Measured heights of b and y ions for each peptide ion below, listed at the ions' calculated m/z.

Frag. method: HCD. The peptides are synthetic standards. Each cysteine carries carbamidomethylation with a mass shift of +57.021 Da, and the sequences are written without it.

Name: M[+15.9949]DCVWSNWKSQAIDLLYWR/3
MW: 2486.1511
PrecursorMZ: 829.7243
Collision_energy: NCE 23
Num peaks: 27
263.070 166 b2
361.198 111 y2
423.100 166 b3
522.169 278 b4
524.262 278 y3
637.346 166 y4
655.768 55 b10(2+)
696.885 166 y11(2+)
708.248 166 b5
719.798 111 b11(2+)
750.430 166 y5
755.316 222 b12(2+)
789.925 111 y12(2+)
811.858 111 b13(2+)
846.946 166 y13(2+)
865.457 389 y6
869.372 111 b14(2+)
890.462 555 y14(2+)
925.914 111 b15(2+)
978.541 278 y7
982.456 111 b16(2+)
983.502 999 y15(2+)
1033.036 222 y16(2+)
1049.578 222 y8
1095.402 55 b8
1113.052 222 y17(2+)
1264.668 111 y10

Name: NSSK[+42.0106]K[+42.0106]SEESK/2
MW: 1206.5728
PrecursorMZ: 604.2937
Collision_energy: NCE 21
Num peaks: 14
147.113 120 y1
202.082 789 b2
234.145 559 y2
363.187 160 y3
459.220 220 b4
492.230 170 y4
503.756 849 y8(2+)
547.272 669 y9(2+)
579.262 839 y5
629.325 440 b5
749.368 909 y6
919.473 470 y7
1006.505 999 y8
1061.475 190 b9

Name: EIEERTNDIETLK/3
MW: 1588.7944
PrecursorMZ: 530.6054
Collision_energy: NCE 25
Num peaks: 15
147.113 40 y1
243.134 30 b2
260.197 20 y2
302.189 20 y5(2+)
361.245 60 y3
490.287 260 y4
545.299 190 y9(2+)
603.371 110 y5
609.820 430 y10(2+)
657.320 50 b5
674.341 999 y11(2+)
718.398 110 y6
730.883 30 y12(2+)
832.441 40 y7
933.489 10 y8

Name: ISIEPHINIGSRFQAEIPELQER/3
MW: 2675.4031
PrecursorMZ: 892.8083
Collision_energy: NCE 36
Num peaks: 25
175.119 210 y1
201.123 250 b2
304.162 30 y2
314.207 20 b3
386.203 50 y6(2+)
432.220 20 y3
443.250 30 b4
545.304 180 y4
677.362 40 b6
771.400 280 y6
830.426 190 y14(2+)
884.484 130 y7
886.968 130 y15(2+)
896.971 30 b16(2+)
943.990 519 y16(2+)
1000.532 569 y17(2+)
1002.039 60 b18(2+)
1013.526 60 y8
1069.061 180 y18(2+)
1084.563 80 y9
1117.587 999 y19(2+)
1182.109 90 y20(2+)
1238.651 40 y21(2+)
1282.167 30 y22(2+)
1359.690 40 y11

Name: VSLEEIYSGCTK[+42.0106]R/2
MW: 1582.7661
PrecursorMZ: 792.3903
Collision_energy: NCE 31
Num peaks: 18
175.119 60 y1
187.108 50 b2
300.192 30 b3
345.224 20 y2
429.234 70 b4
446.272 30 y3
457.213 20 y7(2+)
558.277 80 b5
606.303 50 y4
663.324 280 y5
671.361 20 b6
750.356 519 y6
913.420 999 y7
1026.504 390 y8
1155.546 340 y9
1284.589 200 y10
1397.673 30 y11
1484.705 30 y12

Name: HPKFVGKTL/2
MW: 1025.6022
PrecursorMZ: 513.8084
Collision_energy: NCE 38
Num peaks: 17
132.102 210 y1
233.150 569 y2
235.119 999 b2
361.245 70 y3
363.214 60 b3
396.753 40 y7(2+)
397.737 180 b7(2+)
418.266 130 y4
445.279 70 y8(2+)
448.261 170 b8(2+)
517.334 120 y5
609.351 90 b5
664.403 170 y6
666.372 160 b6
792.498 140 y7
794.467 90 b7
889.551 240 y8

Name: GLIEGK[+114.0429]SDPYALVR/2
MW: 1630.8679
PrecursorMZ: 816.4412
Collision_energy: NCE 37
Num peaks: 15
171.113 60 b2
175.119 110 y1
274.187 40 y2
284.197 50 b3
387.271 50 y3
413.239 10 b4
458.309 50 y4
621.372 30 y5
718.425 999 y6
833.452 80 y7
920.484 230 y8
1162.621 50 y9
1219.643 150 y10
1348.686 100 y11
1461.770 20 y12

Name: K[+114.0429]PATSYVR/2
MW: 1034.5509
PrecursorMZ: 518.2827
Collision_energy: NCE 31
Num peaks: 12
175.119 60 y1
340.198 70 b2
397.214 130 y7(2+)
411.235 70 b3
437.251 20 y3
512.283 20 b4
524.283 80 y4
625.330 160 y5
696.367 340 y6
762.378 20 b6
793.420 999 y7
861.446 20 b7

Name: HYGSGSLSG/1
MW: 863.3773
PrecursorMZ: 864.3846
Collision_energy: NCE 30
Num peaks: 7
301.130 999 b2
358.151 140 b3
445.183 180 b4
564.262 190 y7
589.237 300 b6
702.321 260 b7
727.326 150 y8

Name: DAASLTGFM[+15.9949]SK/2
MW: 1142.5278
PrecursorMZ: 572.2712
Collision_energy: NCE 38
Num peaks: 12
147.113 50 y1
187.071 999 b2
234.145 130 y2
258.108 250 b3
345.140 80 b4
381.180 180 y3
528.249 70 y4
585.270 220 y5
686.318 310 y6
799.402 70 y7
886.434 90 y8
957.471 30 y9

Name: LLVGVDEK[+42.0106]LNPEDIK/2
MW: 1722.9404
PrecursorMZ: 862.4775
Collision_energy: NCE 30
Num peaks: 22
147.113 190 y1
227.175 999 b2
260.197 240 y2
326.244 110 b3
375.224 170 y3
383.265 230 b4
482.334 100 b5
504.266 50 y4
597.361 20 b6
601.319 999 y5
699.859 20 y12(2+)
715.362 559 y6
749.393 210 y13(2+)
828.446 400 y7
896.509 90 b8
998.552 270 y8
1009.593 20 b9
1123.636 70 b10
1127.594 210 y9
1242.621 679 y10
1398.711 589 y12
1497.780 210 y13

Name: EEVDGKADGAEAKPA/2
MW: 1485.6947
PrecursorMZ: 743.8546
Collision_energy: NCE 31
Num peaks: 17
187.108 999 y2
259.092 200 b2
315.203 90 y3
386.240 50 y4
507.764 40 y11(2+)
565.278 30 y12(2+)
614.812 100 y13(2+)
650.804 30 b13(2+)
699.331 40 b14(2+)
729.341 40 b7
829.405 90 y9
844.368 100 b8
972.427 40 b10
1101.469 120 b11
1129.548 60 y12
1172.507 160 b12
1300.602 250 b13

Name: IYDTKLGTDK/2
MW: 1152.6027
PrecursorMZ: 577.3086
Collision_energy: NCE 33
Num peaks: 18
147.113 180 y1
262.140 80 y2
277.155 110 b2
363.187 50 y3
381.721 100 y7(2+)
392.182 70 b3
420.209 320 y4
439.235 130 y8(2+)
493.229 30 b4
520.767 450 y9(2+)
533.293 430 y5
621.324 90 b5
661.388 170 y6
734.408 30 b6
762.436 420 y7
877.463 999 y8
1007.504 20 b9
1040.526 500 y9